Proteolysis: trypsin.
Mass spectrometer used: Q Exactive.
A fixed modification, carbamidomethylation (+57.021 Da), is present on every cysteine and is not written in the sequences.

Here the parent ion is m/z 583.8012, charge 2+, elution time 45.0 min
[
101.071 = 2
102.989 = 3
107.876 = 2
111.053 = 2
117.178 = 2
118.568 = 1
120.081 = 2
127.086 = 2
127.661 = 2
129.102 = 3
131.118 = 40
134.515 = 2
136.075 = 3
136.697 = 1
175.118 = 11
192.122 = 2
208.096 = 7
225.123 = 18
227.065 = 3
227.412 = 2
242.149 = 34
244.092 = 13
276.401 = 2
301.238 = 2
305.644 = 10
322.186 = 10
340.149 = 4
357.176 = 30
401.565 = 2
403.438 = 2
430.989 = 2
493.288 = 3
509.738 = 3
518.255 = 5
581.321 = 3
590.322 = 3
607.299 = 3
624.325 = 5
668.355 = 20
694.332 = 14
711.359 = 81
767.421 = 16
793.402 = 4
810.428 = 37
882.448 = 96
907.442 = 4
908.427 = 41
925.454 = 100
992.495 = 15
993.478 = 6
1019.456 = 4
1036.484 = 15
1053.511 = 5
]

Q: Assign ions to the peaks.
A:
175.118  y1+
322.186  y2+
493.288  y3+
624.325  y4+
711.359  y5+
810.428  y6+
925.454  y7+
1053.511  y8+
242.149  b2+
357.176  b3+
607.299  y4-NH3+
694.332  y5-NH3+
793.402  y6-NH3+
907.442  y7-H2O+
908.427  y7-NH3+
1036.484  y8-NH3+
518.255  y8-H2O++
225.123  b2-NH3+
340.149  b3-NH3+
244.092  int. QD
101.071  Q immonium
120.081  F immonium

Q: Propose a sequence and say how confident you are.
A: LQDVSMK[Carbamyl]FR, good, 90%

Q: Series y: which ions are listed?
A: y1, y2, y3, y4, y5, y6, y7 and y8.